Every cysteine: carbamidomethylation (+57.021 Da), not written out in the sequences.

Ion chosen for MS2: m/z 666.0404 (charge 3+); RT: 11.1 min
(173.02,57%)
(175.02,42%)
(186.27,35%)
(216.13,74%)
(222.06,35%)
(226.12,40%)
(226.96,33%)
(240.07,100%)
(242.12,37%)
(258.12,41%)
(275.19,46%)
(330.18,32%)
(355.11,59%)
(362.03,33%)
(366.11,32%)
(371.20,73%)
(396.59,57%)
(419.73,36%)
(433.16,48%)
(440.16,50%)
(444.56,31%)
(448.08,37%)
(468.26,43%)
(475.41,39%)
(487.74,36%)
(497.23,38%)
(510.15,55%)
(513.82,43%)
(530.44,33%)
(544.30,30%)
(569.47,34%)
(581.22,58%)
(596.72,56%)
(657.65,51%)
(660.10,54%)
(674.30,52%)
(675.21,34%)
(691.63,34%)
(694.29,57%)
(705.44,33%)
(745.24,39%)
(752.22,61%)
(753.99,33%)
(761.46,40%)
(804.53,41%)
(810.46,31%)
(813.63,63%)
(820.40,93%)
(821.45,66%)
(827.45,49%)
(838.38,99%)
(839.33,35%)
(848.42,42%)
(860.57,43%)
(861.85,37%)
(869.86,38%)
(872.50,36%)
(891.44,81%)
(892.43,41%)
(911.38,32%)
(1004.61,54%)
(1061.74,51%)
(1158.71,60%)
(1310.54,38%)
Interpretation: EKIKSDHPGISITDLSKK
Conf.: 0.99
Mods: none; Formula: C87H150N24O29; Theoretical neutral mass: 1995.1001 Da; Precursor error: -0.3 ppm; Share of listed intensity explained: 35%; Bond coverage: 9 of 17; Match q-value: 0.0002; Protein match: FACT complex subunit SSRP1 (SSRP1, Q08945); Location: 563-580
Annotated peaks:
(173.02,57%) (unknown)
(175.02,42%) (unknown)
(186.27,35%) (b3^2)
(216.13,74%) (unknown)
(222.06,35%) (unknown)
(226.12,40%) (unknown)
(226.96,33%) (unknown)
(240.07,100%) (unknown)
(242.12,37%) (unknown)
(258.12,41%) (b2)
(275.19,46%) (y2)
(330.18,32%) (unknown)
(355.11,59%) (unknown)
(362.03,33%) (unknown)
(366.11,32%) (unknown)
(371.20,73%) (b3)
(396.59,57%) (unknown)
(419.73,36%) (b7^2)
(433.16,48%) (unknown)
(440.16,50%) (unknown)
(444.56,31%) (unknown)
(448.08,37%) (unknown)
(468.26,43%) (b8^2)
(475.41,39%) (y4)
(487.74,36%) (unknown)
(497.23,38%) (b9^2)
(510.15,55%) (unknown)
(513.82,43%) (unknown)
(530.44,33%) (unknown)
(544.30,30%) (unknown)
(569.47,34%) (unknown)
(581.22,58%) (unknown)
(596.72,56%) (b11^2)
(657.65,51%) (unknown)
(660.10,54%) (precursor-H2O^3)
(674.30,52%) (unknown)
(675.21,34%) (unknown)
(691.63,34%) (unknown)
(694.29,57%) (unknown)
(705.44,33%) (unknown)
(745.24,39%) (unknown)
(752.22,61%) (unknown)
(753.99,33%) (unknown)
(761.46,40%) (b14^2)
(804.53,41%) (y7)
(810.46,31%) (unknown)
(813.63,63%) (y15^2)
(820.40,93%) (unknown)
(821.45,66%) (unknown)
(827.45,49%) (unknown)
(838.38,99%) (b7)
(839.33,35%) (b7 isotope)
(848.42,42%) (unknown)
(860.57,43%) (unknown)
(861.85,37%) (unknown)
(869.86,38%) (y16^2)
(872.50,36%) (unknown)
(891.44,81%) (y8)
(892.43,41%) (y8 isotope)
(911.38,32%) (unknown)
(1004.61,54%) (y9)
(1061.74,51%) (y10)
(1158.71,60%) (y11)
(1310.54,38%) (unknown)

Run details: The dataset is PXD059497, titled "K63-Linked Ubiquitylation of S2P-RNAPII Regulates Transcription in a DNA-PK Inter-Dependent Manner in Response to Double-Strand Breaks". The sample derives from Homo sapiens. Experimental condition: strain: U2OS; material: cell lysate immunoprecipitate; treatment: neocarzinostatin; time: 2 h; antibody: S2P-RNAPII; extract: immunoprecipitation, on-bead digestion. The proteins had been digested by trypsin. Which instrument and fragmentation? Orbitrap Fusion Lumos and HCD. Fragment tolerance: 0.5 m/z.